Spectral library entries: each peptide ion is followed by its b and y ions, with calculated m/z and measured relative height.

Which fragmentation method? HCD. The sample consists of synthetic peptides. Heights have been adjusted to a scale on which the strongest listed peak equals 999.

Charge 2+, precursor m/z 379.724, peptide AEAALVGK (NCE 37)
147.11 211 y1
201.09 566 b2
204.13 999 y2
208.65 7 y4(2+)
272.12 239 b3
303.20 583 y3
343.16 11 b4
416.29 164 y4
487.32 107 y5
558.36 139 y6
687.40 19 y7

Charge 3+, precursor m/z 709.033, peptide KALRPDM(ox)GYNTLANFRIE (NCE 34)
148.06 266 y1
200.14 36 b2
261.14 52 y2
313.22 22 b3
341.21 21 b6(2+)
375.20 20 y6(2+)
414.72 36 b7(2+)
417.25 85 y3
443.23 69 b8(2+)
469.32 110 b4
524.77 137 b9(2+)
564.31 161 y4
581.79 139 b10(2+)
632.31 114 b11(2+)
678.36 418 y5
681.40 128 b6
688.85 41 b12(2+)
749.39 999 y6
828.44 58 b7
862.48 345 y7
885.46 68 b8
963.53 208 y8
999.00 48 y17(2+)
1048.52 50 b9
1077.57 153 y9
1162.57 34 b10

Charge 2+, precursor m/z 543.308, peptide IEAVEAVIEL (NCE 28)
132.10 623 y1
243.13 999 b2
261.14 171 y2
314.17 106 b3
374.23 123 y3
413.24 80 b4
542.28 57 b5
613.32 393 b6
712.39 495 b7
825.47 109 b8

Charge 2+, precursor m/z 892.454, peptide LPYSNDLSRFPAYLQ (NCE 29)
147.08 88 y1
211.14 330 b2
260.16 136 y2
374.21 126 b3
423.22 41 y3
461.24 88 b4
523.77 22 b9(2+)
575.28 51 b5
591.31 138 y5
597.30 101 b10(2+)
645.83 57 b11(2+)
681.35 457 b12(2+)
690.31 117 b6
738.38 58 y6
762.88 999 b13(2+)
787.39 13 y13(2+)
803.39 34 b7
819.42 345 b14(2+)
835.91 193 y14(2+)
890.43 17 b8
894.48 62 y7
981.52 160 y8
1046.53 123 b9
1094.60 143 y9
1193.59 214 b10
1209.63 102 y10
1323.67 137 y11
1361.68 181 b12
1410.70 332 y12
1524.75 202 b13
1573.76 245 y13
1637.83 51 b14
1670.82 32 y14

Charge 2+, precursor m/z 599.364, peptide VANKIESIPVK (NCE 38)
147.11 504 y1
171.11 850 b2
246.18 126 y2
285.16 90 b3
343.23 999 y3
413.25 71 b4
456.32 52 y4
457.29 64 y8(2+)
514.31 56 y9(2+)
526.33 114 b5
543.35 114 y5
549.83 48 y10(2+)
655.38 65 b6
672.39 240 y6
742.41 96 b7
785.48 302 y7
855.49 105 b8
913.57 73 y8
1027.61 31 y9
1098.65 19 y10

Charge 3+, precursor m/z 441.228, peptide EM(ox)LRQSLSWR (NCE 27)
175.12 88 y1
181.10 3 y2(2+)
224.62 52 y3(2+)
277.09 23 b2
281.16 21 y4(2+)
324.68 3 y5(2+)
337.67 6 b5(2+)
361.20 138 y2
381.18 13 b6(2+)
388.71 3 y6(2+)
437.73 2 b7(2+)
448.23 999 y3
466.76 300 y7(2+)
523.30 565 y8(2+)
561.31 231 y4
596.82 77 y9(2+)
648.35 127 y5
674.33 5 b5
761.36 29 b6
776.40 50 y6
874.45 3 b7

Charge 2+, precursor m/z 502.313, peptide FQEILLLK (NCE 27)
147.11 999 y1
260.20 318 y2
373.28 195 y3
744.43 665 b6
857.51 417 b7

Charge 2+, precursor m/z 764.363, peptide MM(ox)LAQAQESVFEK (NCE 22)
147.11 147 y1
276.16 131 y2
279.08 999 b2
392.17 686 b3
423.22 392 y3
463.20 544 b4
522.29 75 y4
533.26 17 y9(2+)
568.78 12 y10(2+)
591.26 274 b5
609.32 202 y5
625.32 95 y11(2+)
662.30 196 b6
698.84 225 y12(2+)
738.37 207 y6
790.36 85 b7
866.43 328 y7
919.40 93 b8
937.46 673 y8
1006.43 35 b9
1065.52 659 y9
1105.50 69 b10
1136.56 566 y10
1249.64 709 y11
1252.57 48 b11
1381.61 60 b12
1396.68 16 y12

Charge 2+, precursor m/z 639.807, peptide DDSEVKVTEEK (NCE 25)
147.11 188 y1
231.06 126 b2
276.16 520 y2
318.09 70 b3
387.19 23 b7(2+)
405.20 56 y3
416.74 43 y7(2+)
447.14 244 b4
481.26 48 y8(2+)
506.25 195 y4
524.78 999 y9(2+)
546.20 145 b5
582.29 487 y10(2+)
605.31 181 y5
674.30 25 b6
733.41 358 y6
773.37 129 b7
832.48 243 y7
874.42 50 b8
961.52 64 y8
1003.46 309 b9
1048.55 73 y9
1132.50 93 b10